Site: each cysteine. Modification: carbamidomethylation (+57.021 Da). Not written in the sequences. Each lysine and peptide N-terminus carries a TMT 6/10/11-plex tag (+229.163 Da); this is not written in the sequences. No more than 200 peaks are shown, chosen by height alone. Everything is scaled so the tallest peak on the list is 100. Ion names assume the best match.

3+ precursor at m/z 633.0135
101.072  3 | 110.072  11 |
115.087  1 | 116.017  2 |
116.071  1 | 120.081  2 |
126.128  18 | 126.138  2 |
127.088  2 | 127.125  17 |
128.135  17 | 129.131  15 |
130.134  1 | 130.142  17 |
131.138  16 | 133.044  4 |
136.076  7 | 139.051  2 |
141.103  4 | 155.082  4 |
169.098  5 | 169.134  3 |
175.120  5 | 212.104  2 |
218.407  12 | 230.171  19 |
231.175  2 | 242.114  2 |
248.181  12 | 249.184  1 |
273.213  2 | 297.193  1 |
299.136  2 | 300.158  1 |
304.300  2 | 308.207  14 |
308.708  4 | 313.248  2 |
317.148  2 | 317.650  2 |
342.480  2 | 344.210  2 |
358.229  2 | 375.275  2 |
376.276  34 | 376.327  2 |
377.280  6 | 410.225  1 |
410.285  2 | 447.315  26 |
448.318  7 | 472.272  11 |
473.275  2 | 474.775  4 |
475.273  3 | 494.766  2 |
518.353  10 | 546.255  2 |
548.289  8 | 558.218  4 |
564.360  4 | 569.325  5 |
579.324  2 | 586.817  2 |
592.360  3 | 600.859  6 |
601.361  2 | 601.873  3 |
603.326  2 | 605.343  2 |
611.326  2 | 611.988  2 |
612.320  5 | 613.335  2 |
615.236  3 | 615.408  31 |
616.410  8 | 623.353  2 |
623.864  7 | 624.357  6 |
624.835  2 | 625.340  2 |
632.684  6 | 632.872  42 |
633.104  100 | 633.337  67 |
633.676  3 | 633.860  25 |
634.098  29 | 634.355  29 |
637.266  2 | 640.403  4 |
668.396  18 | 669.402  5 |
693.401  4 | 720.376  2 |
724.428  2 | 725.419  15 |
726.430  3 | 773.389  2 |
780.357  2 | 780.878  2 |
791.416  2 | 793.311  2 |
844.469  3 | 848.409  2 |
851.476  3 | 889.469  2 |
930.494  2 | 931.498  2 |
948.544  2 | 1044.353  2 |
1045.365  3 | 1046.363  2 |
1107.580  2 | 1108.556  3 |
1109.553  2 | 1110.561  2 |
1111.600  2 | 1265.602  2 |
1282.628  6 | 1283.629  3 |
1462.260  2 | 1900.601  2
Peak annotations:
376.276,y1 +K
447.315,y2 +A
518.353,y3 +A
615.408,y4 +P
308.207,y4^2
844.469,y7 +GGD
586.817,y11^2
358.229,b1 +Q
472.272,b2 +N
569.325,b3 +P
668.396,b4 +V
725.419,b5 +G
1282.628,b12
1265.602,b12-NH3
640.403,a4
127.088,int GP-CO
141.103,int PA-CO
155.082,int GP
169.098,int PA
212.104,int NP
242.114,int PGS
299.136,int GPGS
101.072,imm. Q
230.171,cleaved tag
126.128,reporter
127.125,reporter
128.135,reporter
129.131,reporter
130.134,reporter
130.142,reporter
131.138,reporter
231.175,cleaved tag iso1
308.708,y4^2 iso1
377.280,y1 iso1
448.318,y2 iso1
473.275,b2 iso1
616.410,y4 iso1
669.402,b4 iso1
1283.629,b12 iso1
Hits: {"QNPVGPGSSGGDPAAK": "high"}
Mass error: +4.2 ppm
Share of listed intensity explained: 41%
Bond coverage: 10 of 15
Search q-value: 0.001
Residues the ladder does not order: P6-S9, G10-D12

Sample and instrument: Organism(s): Rattus norvegicus. Conditions of this sample: material: adenohypophysis; multiplexed conditions: negative control and GnRH (gonadorelin) treated. Cleaved with trypsin. Tandem mass spectra were obtained on Q Exactive HF by means of HCD fragmentation.